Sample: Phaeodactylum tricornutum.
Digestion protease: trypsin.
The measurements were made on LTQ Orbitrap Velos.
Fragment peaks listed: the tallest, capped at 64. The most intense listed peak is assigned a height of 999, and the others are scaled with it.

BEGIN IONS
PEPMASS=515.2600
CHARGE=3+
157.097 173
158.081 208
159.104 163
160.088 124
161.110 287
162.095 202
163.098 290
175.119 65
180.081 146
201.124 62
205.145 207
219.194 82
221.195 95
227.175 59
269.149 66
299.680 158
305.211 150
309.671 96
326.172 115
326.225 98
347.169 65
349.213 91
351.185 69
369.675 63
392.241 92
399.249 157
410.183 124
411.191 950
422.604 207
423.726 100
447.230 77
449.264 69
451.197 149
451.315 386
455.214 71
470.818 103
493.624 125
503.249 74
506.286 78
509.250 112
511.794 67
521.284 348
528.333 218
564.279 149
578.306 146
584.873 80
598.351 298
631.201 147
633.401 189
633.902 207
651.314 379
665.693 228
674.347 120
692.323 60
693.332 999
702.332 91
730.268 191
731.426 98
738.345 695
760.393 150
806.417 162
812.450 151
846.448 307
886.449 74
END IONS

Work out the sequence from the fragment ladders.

Charge 3+ and m/z 515.2600 put the neutral mass of the precursor at 1542.758 Da.

y series | from C-terminus | start H2O + H+ (19.018):
y1 175.119: +156.101 = R
y3 451.197: +276.078 = a gap that fits E + M(+15.99) (order open)
y4 564.279: +113.082 = L/I
y5 651.314: +87.035 = S
y6 738.345: +87.031 = S
How far from the last y ion to MH+? 805.42 = a gap, not read here

From a start of one proton (1.007), the b ions read from the N-terminal end:
b1 392.241: +391.234 = S with the terminal +304.21
b2 449.264: +57.023 = G
b3 578.306: +129.042 = E
b4 693.332: +115.026 = D
b5 806.417: +113.085 = L/I

The steps fix (+304.21)-SGEDLSSL<276.078>R, where a mass stands for residues that they leave open. Leu and Ile weigh the same, so both are written L.

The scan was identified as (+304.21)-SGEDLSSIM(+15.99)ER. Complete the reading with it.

The gap of 276.078 is M(+15.99)E, calculated 276.078.
Whole peptide: calculated 1542.750 Da, measured 1542.758.

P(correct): 0.99
Peak identities:
175.12: y1
451.20: y3
564.28: y4
651.31: y5
738.35: y6
369.68: y6++
392.24: b1
449.26: b2
578.31: b3
693.33: b4
806.42: b5
674.35: y6-CH4SO
509.25: p-H2O+++
305.21: tag ion